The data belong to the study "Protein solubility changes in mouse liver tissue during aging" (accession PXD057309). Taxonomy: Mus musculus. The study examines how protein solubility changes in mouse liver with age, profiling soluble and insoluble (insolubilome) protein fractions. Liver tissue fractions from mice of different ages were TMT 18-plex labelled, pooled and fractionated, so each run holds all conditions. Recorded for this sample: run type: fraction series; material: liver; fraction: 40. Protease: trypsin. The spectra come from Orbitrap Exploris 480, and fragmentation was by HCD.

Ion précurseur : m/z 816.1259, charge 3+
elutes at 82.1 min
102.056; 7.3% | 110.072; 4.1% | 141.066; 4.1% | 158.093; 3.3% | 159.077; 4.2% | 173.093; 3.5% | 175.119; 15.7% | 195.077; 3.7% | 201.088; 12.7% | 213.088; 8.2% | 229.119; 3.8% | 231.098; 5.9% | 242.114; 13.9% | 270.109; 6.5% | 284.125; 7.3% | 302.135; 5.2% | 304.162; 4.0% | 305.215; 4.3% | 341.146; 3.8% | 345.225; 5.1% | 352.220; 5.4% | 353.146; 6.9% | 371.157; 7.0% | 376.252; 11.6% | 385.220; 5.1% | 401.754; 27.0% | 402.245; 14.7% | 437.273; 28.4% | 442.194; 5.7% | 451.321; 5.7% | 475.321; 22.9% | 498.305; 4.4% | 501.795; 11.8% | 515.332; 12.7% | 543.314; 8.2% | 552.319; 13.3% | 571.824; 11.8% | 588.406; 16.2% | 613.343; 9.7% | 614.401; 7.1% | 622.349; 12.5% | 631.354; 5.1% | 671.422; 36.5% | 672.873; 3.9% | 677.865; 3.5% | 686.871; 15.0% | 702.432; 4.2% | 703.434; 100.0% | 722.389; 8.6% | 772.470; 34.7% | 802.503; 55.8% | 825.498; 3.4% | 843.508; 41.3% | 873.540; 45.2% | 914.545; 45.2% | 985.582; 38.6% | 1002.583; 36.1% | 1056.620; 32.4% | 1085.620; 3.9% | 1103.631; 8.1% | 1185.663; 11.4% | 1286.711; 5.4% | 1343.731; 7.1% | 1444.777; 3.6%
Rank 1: [TMTpro]-AVLDVAETGTEAAAATGVIGGIR
Confidence: 0.99
Lower-ranked matches: -
PTMs: a TMTpro tag on the N-terminus
Molecular formula: C99[13C]7H181N27[15N]2O36
Calculated mass: 2445.3400 Da
Precursor error: +6.5 ppm
Matched intensity: 75%
Protein's organism: Mus musculus
Annotation:
y1 175.12
y3 345.23
y4 402.25
y5 515.33
y6 614.40
y7 671.42
y8 772.47
y9 843.51
y10 914.55
y11 985.58
y12 1056.62
y13 1185.66
y14 1286.71
y15 1343.73
y16 1444.78
b1 376.25
b2 475.32
b3 588.41
b4 703.43
b5 802.50
b6 873.54
b7 1002.58
b8 1103.63
y1-NH3 158.09
y4-NH3 385.22
y5-NH3 498.31
y9-H2O 825.50
b8-H2O 1085.62
internal TG-H2O 141.07
internal TG 159.08
internal AT 173.09
internal AE 201.09
internal ET-H2O 213.09
internal LD 229.12
internal ET 231.10
internal AET-H2O 284.13
internal AET 302.14
E immonium 102.06
whole tag 305.22